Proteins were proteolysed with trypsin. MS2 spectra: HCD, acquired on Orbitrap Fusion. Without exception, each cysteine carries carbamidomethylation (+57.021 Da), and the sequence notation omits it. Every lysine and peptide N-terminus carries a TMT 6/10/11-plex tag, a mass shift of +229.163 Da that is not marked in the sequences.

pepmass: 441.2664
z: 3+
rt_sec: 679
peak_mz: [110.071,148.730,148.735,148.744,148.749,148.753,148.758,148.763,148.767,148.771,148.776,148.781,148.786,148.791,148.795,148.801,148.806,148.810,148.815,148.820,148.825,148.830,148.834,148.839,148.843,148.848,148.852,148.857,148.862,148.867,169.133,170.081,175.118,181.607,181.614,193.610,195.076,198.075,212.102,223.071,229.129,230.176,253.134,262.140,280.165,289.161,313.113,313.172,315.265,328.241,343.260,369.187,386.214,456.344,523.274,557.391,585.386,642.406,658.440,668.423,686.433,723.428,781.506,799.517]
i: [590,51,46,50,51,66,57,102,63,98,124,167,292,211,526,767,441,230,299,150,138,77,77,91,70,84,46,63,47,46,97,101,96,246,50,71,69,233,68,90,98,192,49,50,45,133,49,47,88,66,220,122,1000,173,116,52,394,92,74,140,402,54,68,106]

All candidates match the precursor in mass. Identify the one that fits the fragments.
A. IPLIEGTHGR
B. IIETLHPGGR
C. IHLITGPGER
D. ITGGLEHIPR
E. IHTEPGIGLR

B, sequence IIETLHPGGR. Matches among the b and y ions: 2 for A, 11 for B, 2 for C, 2 for D and 2 for E.

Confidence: 99%
Identified fragments: immonium H at 110.071 | y1 at 175.118 | y4^2 at 193.610 | PGG internal at 212.102 | y5^2 at 262.140 | y3 at 289.161 | a1 at 315.265 | b1 at 343.260 | y4-NH3 at 369.187 | y4 at 386.214 | b2 at 456.344 | y5 at 523.274 | a3 at 557.391 | b3 at 585.386 | b4-H2O at 668.423 | b4 at 686.433 | b5-H2O at 781.506 | b5 at 799.517